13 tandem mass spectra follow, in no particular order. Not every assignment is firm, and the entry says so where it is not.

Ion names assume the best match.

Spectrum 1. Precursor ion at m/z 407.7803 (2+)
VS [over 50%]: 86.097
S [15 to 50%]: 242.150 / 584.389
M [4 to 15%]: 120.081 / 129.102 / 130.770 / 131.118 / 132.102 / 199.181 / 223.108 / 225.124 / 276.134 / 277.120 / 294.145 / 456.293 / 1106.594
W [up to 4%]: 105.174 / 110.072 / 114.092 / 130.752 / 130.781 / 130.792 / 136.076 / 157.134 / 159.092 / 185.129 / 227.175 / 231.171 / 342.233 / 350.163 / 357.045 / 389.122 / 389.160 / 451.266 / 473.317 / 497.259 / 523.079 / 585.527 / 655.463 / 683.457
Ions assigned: 132.102 is y1 +L, 231.171 is y2 +V, 456.293 is b4, 584.389 is b5 +K, 683.457 is b6 +V, 342.233 is b6^2+, 114.092 is y1-H2O, 655.463 is a6, 86.097 is L/I immonium
What it could be: {"SRVLKVL": "50%"}

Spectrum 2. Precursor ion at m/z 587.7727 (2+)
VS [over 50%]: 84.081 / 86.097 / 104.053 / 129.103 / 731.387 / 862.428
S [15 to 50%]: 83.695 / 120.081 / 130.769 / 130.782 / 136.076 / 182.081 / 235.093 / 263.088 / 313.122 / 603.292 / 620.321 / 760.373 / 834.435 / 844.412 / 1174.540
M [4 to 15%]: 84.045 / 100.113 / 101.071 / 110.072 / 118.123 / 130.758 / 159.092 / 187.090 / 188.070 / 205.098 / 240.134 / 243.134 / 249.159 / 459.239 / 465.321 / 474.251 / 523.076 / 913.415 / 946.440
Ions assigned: 182.081 is y1 +Y, 313.122 is y2 +M, 474.251 is b4, 603.292 is b5 +E, 731.387 is b6 +K, 862.428 is b7 +M, 844.412 is b7-H2O, 834.435 is a7, 1174.540 is parent, 235.093 is int. MM-CO, 263.088 is int. MM, 84.045 is E-H2O immonium, 84.081 is K-NH3 immonium, 104.053 is M immonium, 136.076 is Y immonium
What it could be: {"RSMVEKMMY": "90%"}
Molecular formula: C49H83N13O14S3
Calculated monoisotopic mass: 1173.5345 Da
Precursor mass error: -3.1 ppm

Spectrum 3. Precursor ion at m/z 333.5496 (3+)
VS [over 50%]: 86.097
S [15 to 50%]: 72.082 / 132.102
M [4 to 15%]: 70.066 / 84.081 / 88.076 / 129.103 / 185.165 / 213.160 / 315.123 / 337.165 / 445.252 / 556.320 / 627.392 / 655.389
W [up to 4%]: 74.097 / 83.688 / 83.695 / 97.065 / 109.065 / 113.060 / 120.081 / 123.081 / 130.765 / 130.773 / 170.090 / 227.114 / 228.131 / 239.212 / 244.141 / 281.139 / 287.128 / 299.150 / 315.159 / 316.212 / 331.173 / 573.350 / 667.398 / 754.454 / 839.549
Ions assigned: 132.102 is y1 +L, 244.141 is b2 +SR, 331.173 is b3 +S, 556.320 is b5 +PK, 655.389 is b6 +V, 213.160 is y2-H2O, 227.114 is b2-NH3, 627.392 is a6, 70.066 is P immonium, 72.082 is V immonium, 84.081 is K-NH3 immonium, 86.097 is L/I immonium
What it could be: {"SRSPKVLVL": "85%"}
Molecular formula: C45H83N13O12
Calculated monoisotopic mass: 997.6284 Da
Precursor mass error: -1.4 ppm

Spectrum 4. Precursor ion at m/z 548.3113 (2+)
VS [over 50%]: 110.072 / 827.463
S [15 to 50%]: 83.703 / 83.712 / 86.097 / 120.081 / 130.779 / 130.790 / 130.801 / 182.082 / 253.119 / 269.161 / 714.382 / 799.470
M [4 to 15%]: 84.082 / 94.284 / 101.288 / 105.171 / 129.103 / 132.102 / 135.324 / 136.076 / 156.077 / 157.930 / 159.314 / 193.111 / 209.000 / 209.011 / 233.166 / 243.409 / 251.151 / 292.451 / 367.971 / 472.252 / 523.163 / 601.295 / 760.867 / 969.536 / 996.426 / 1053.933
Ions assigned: 132.102 is y1 +L, 269.161 is y2 +H, 472.252 is b4, 601.295 is b5 +E, 714.382 is b6 +I, 827.463 is b7 +L, 251.151 is y2-H2O, 799.470 is a7, 86.097 is L/I immonium, 110.072 is H immonium
What it could be: {"RVTDEILHL": "95%"}
Molecular formula: C48H82N14O15
Calculated monoisotopic mass: 1094.6084 Da
Precursor mass error: -0.3 ppm

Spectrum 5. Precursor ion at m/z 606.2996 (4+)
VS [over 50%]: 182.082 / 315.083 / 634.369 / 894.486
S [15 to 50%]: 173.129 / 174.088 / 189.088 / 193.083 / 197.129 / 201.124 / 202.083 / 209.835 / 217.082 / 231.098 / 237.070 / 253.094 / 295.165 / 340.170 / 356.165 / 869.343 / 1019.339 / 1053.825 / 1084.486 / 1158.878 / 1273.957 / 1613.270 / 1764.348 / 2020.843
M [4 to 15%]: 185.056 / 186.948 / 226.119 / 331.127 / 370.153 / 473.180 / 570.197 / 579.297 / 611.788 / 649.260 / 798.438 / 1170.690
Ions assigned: none made
What it could be: unidentified

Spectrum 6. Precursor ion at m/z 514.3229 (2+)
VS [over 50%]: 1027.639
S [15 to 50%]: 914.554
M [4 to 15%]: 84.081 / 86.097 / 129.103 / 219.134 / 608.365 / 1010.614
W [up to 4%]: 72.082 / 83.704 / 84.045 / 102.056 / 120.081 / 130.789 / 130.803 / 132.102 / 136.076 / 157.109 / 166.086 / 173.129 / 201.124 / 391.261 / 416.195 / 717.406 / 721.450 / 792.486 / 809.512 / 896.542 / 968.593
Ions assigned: none made
What it could be: not identified

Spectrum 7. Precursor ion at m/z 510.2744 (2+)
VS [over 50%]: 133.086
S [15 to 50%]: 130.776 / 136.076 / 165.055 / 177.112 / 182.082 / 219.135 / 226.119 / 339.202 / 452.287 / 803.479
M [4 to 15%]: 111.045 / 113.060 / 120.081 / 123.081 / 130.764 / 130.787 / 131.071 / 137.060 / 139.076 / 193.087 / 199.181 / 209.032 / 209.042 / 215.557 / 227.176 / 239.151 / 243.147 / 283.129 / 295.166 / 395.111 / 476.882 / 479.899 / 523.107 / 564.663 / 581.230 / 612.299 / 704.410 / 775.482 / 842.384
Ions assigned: 182.082 is y1 +Y, 295.166 is y2 +L, 226.119 is b2 +PQ, 339.202 is b3 +I, 452.287 is b4 +I, 136.076 is Y immonium
What it could be: {"PQIISEGLY": "90%"}
Molecular formula: C47H74N10O15
Calculated monoisotopic mass: 1018.5335 Da
Precursor mass error: +0.7 ppm

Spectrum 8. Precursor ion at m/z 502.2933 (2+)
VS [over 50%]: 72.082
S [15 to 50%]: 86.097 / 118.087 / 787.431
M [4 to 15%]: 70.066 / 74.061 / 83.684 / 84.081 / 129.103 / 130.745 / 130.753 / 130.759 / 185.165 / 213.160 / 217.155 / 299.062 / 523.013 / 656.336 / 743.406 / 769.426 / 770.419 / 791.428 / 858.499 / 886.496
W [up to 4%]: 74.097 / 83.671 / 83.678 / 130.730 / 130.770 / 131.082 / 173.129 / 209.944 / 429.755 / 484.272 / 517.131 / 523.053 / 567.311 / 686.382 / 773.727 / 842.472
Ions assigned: 118.087 is y1 +V, 217.155 is y2 +V, 791.428 is y7, 213.160 is b2 +IV, 686.382 is b6, 787.431 is b7 +T, 886.496 is b8 +V, 769.426 is b7-H2O, 185.165 is a2, 72.082 is V immonium, 74.061 is T immonium, 86.097 is L/I immonium
What it could be: {"IVDRTTTVV": "75%"}

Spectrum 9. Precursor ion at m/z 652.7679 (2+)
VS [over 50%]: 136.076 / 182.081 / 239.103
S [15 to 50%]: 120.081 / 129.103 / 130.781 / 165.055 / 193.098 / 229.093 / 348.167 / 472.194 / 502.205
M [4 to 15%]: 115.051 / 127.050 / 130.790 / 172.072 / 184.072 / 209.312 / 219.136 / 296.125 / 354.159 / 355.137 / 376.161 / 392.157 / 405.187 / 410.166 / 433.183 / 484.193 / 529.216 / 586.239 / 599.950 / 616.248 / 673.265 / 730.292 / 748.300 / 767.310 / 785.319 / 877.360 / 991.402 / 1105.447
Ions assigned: 182.081 is y1 +Y, 239.103 is y2 +G, 296.125 is y3 +G, 410.166 is y5 +GG, 785.319 is y10, 748.300 is b11, 127.050 is b2-H2O, 184.072 is b3-H2O, 355.137 is b6-H2O, 502.205 is b7-H2O, 616.248 is b9-H2O, 673.265 is b10-H2O, 730.292 is b11-H2O, 877.360 is b12-H2O, 991.402 is b14-H2O, 1105.447 is b16-H2O, 115.051 is int. GG, 172.072 is int. GGG, 229.093 is int. GGGG, 120.081 is F immonium, 136.076 is Y immonium
What it could be: {"GSGGGGFGGGGFGGGGY": "90%"}
Molecular formula: C56H73N17O20
Calculated monoisotopic mass: 1303.5218 Da
Precursor mass error: -0.4 ppm

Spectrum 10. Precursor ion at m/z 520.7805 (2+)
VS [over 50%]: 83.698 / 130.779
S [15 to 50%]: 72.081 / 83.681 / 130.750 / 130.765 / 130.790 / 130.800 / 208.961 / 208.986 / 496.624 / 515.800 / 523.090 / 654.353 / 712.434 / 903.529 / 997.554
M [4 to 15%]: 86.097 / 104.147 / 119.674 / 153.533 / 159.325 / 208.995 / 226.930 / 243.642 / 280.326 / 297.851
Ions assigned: 654.353 is y5, 712.434 is b7, 72.081 is V immonium, 86.097 is L/I immonium
What it could be: {"LLGCVLIM(+15.99)Y": "35%"}

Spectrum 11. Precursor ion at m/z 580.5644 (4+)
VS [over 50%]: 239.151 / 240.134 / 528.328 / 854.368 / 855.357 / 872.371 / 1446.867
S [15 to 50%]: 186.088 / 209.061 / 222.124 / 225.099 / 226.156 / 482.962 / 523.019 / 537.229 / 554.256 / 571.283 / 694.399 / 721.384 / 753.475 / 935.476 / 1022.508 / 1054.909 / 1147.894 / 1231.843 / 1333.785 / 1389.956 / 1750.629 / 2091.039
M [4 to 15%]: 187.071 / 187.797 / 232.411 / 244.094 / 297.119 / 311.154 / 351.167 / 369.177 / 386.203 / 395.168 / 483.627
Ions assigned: none made
What it could be: unknown

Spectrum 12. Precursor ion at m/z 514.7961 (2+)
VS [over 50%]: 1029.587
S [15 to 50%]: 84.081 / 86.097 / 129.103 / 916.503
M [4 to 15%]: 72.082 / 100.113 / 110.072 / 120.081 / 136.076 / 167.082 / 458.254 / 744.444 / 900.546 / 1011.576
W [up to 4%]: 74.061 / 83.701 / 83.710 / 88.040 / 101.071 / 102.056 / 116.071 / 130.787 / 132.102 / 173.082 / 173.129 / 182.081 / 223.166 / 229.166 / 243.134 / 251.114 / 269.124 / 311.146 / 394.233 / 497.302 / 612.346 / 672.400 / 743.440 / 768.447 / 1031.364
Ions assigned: 132.102 is y1 +L, 672.400 is y6, 743.440 is y7 +A, 612.346 is b6, 768.447 is b7 +R, 243.134 is y2-H2O, 269.124 is b2-NH3, 102.056 is a1, 72.082 is V immonium, 86.097 is L/I immonium
What it could be: {"ERAGVVREL": "90%"}
Molecular formula: C43H77N15O14
Calculated monoisotopic mass: 1027.5774 Da
Precursor mass error: +0.2 ppm

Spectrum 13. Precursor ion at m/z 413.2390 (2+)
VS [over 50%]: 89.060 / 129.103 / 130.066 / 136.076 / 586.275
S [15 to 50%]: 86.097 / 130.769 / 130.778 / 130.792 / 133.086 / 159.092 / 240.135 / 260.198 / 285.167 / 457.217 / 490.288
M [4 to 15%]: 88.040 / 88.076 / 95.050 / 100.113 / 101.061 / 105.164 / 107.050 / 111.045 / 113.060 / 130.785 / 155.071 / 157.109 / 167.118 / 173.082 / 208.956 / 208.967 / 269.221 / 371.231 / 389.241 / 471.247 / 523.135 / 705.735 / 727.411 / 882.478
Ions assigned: none made
What it could be: unidentified

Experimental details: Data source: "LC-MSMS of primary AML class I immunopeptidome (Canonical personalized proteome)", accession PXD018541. In terms of species, the sample is from Homo sapiens. The peptides were not produced by a protease digestion step. The mass spectrometer was Q Exactive HF.